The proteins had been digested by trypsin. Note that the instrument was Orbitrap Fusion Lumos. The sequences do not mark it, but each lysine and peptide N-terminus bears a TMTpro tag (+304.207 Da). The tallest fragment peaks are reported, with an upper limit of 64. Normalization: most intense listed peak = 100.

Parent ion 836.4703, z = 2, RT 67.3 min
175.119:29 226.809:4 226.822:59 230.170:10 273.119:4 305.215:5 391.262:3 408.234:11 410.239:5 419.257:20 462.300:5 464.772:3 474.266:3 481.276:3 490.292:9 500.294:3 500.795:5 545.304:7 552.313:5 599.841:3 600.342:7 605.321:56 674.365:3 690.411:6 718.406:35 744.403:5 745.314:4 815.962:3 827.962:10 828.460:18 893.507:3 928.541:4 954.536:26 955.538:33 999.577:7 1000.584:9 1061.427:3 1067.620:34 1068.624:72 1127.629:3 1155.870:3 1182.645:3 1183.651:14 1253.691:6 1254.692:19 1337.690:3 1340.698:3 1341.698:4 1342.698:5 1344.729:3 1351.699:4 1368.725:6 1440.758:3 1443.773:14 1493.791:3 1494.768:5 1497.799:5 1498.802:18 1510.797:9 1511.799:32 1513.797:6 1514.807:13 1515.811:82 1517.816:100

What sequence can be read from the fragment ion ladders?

The precursor sits at m/z 836.4703 with charge 2+, so the neutral mass is 1670.926 Da.

We read the y series from the C-terminus, starting from water plus a proton (19.018):
y1 175.119: +156.101 = R
y? 474.266: +299.147 = a gap, perhaps L/I + W
y? 545.304: +71.038 = A
y? 744.403: +199.099 = a gap, perhaps A + Q
y? 954.536: +210.133 = a gap, perhaps L/I + P
y? 1067.620: +113.084 = L/I
y? 1182.645: +115.025 = D
y? 1253.691: +71.046 = A
The last y ion falls 418.24 short of MH+, which corresponds to N with the terminal +304.21

b series | from N-terminus | start H+ (1.007):
b1 419.257: +418.250 = N with the terminal +304.21
b2 490.292: +71.035 = A
b3 605.321: +115.029 = D
b4 718.406: +113.085 = L/I
b6 928.541: +210.135 = a gap, perhaps L/I + P
b7 999.577: +71.036 = A
b8 1127.629: +128.052 = Q

Partial sequence: NADL[210.135 Da]AQA[299.147 Da]R. L is written for L/I.

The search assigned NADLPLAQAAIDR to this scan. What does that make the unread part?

210.135 = PL (calculated 210.137)
299.147 = AID (calculated 299.148)
Total: 1670.928 Da calculated, 1670.926 Da from the precursor.

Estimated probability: 0.99
Assignments:
175.119  y1
474.266  y4
545.304  y5
744.403  y7
954.536  y9
1067.620  y10
1182.645  y11
1253.691  y12
419.257  b1
490.292  b2
605.321  b3
718.406  b4
928.541  b6
999.577  b7
1127.629  b8
273.119  y2-NH3
391.262  a1
462.300  a2
690.411  a4
827.962  p-NH3++
410.239  internal-PLAQ
481.276  internal-PLAQA
552.313  internal-PLAQAA
305.215  tag ion
828.460  p-NH3++ iso1